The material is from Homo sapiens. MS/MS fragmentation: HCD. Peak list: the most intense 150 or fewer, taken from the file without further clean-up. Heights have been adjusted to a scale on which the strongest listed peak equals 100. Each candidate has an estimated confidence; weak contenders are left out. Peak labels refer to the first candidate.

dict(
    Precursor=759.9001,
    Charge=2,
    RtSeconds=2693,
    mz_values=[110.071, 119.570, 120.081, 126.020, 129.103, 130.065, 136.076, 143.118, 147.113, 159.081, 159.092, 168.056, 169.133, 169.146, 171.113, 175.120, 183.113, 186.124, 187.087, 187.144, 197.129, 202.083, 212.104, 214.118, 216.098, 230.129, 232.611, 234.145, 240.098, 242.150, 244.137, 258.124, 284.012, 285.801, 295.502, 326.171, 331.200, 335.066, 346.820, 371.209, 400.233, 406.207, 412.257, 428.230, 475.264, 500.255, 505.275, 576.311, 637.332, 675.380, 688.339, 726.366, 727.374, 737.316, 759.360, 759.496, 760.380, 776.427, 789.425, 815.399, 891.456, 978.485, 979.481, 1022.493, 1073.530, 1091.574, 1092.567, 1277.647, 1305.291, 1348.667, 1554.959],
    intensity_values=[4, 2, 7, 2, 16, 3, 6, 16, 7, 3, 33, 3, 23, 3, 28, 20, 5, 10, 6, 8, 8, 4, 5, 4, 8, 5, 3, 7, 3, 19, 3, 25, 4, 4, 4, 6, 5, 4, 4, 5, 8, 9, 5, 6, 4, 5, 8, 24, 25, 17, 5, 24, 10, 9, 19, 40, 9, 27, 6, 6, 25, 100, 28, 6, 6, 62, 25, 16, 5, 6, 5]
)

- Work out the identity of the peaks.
  143.12 = a2; 159.09 = imm(W); 171.11 = b2; 175.12 = y1; 230.13 = int(AW-CO); 242.15 = b3; 244.14 = y2-H2O; 258.12 = int(AW); 371.21 = int(AWL); 400.23 = a4; 406.21 = y4; 428.23 = b4; 505.28 = y5; 576.31 = y6; 675.38 = y7; 776.43 = y8; 891.46 = y9; 978.49 = y10; 979.48 = y10 isotope; 1091.57 = y11; 1277.65 = y12

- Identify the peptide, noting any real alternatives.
  AVAWLSDTVAVSGSR
Assignment confidence: confident, 99%
Lower-ranked matches: none found

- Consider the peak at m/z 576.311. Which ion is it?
  m/z: 576.311 | Ion: y6 | Description: the last 6 residues (AVSGSR), charge 1+

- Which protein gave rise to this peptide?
  DDB1- and CUL4-associated factor 12-like protein 1 (DCAF12L1, Q5VU92), residues 199 to 213; number of other genes with the same peptide: 1.

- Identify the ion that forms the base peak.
  m/z 978.485 = y10; the last 10 residues (SDTVAVSGSR), charge 1+.

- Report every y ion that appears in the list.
  y1, y4, y5, y6, y7, y8, y9, y10, y11 and y12.